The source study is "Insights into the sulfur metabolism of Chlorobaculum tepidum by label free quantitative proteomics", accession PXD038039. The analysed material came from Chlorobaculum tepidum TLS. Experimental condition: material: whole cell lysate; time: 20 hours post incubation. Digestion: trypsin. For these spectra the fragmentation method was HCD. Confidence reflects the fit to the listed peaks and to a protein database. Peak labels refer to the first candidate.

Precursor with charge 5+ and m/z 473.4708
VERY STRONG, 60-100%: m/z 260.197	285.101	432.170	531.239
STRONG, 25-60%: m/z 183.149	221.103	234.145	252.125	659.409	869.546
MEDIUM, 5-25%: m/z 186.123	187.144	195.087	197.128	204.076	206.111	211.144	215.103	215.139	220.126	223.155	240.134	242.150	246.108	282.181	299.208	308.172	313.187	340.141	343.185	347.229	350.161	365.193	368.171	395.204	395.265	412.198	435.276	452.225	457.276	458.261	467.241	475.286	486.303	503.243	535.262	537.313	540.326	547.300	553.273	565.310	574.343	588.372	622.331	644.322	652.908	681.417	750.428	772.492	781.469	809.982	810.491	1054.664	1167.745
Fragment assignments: [(234.145, "y2 +SK"), (347.229, "y3 +L"), (475.286, "y4 +Q"), (588.372, "y5 +I"), (659.409, "y6 +A"), (772.492, "y7 +L"), (869.546, "y8 +P"), (435.276, "y8^2"), (1054.664, "y10 +GK"), (1167.745, "y11 +I"), (652.908, "y12^2 +H"), (681.417, "y13^2 +G"), (781.469, "y15^2 +SL"), (809.982, "y16^2 +G"), (540.326, "y16^3"), (285.101, "b2 +M(ox)H"), (432.170, "b3 +F"), (531.239, "b4 +V"), (644.322, "b5 +I"), (457.276, "y4-H2O"), (458.261, "y4-NH3"), (221.103, "b2-CH4SO"), (368.171, "b3-CH4SO"), (467.241, "b4-CH4SO"), (503.243, "a4"), (183.149, "PL-CO internal"), (186.123, "GK internal"), (187.144, "IT-CO internal"), (195.087, "GH internal"), (197.128, "IT-H2O internal"), (211.144, "PL internal"), (215.139, "IT internal"), (242.150, "IQ internal"), (246.108, "TGS internal"), (282.181, "PLA internal"), (299.208, "IGK internal"), (308.172, "LGH internal"), (313.187, "AIQ internal"), (365.193, "GHIG internal"), (395.204, "SLGH internal"), (395.265, "PLAI internal"), (810.491, "y16^2 13C")]
Possible peptides:
* M(ox)HFVITGSLGHIGKPLAIQLSK - very strong, 99%
Mods: oxidation on M1 | Molecular formula: C108H179N29O28S | Theoretical neutral mass: 2362.3195 Da | Matched intensity: 77% | Backbone bonds with an ion: 17 of 21 | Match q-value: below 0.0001 | Protein: NmrA-like domain-containing protein (CT1084, Q8KDG6) | Order taken from the database: M1-H2, S8-L9, G13-K14, S21-K22